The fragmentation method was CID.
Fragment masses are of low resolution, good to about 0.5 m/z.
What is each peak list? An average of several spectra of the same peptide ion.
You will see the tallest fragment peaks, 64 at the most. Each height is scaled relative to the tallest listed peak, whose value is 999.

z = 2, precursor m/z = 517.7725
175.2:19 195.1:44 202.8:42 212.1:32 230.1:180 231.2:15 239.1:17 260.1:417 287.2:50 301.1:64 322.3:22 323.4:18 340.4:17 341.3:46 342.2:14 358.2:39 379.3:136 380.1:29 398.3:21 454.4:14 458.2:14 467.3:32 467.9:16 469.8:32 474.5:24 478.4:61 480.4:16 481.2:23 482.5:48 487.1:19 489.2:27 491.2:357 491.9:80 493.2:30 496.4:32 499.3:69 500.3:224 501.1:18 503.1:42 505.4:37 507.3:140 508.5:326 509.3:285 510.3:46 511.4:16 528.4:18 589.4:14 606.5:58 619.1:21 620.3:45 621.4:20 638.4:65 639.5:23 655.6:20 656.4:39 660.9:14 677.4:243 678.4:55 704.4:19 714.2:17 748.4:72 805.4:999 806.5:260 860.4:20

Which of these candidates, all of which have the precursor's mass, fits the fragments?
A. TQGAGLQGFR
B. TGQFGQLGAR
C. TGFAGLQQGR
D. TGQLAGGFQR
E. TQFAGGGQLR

Candidate A.

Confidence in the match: 99%
Labelled peaks:
b2-H2O+	212.1
b2+	230.1
b3+	287.2
y2+	322.3
b4-NH3+	341.3
b4+	358.2
y3+	379.3
y3+ iso1	380.1
y9++	467.3
y4-H2O+	489.2
a6+	500.3
y4+	507.3
parent-H2O++	508.5
y5+	620.3
y5+ iso1	621.4
b7-H2O+	638.4
b7-H2O+ iso1	639.5
b7+	656.4
y6+	677.4
y6+ iso1	678.4
y7+	748.4
y8+	805.4
y8+ iso1	806.5
b9+	860.4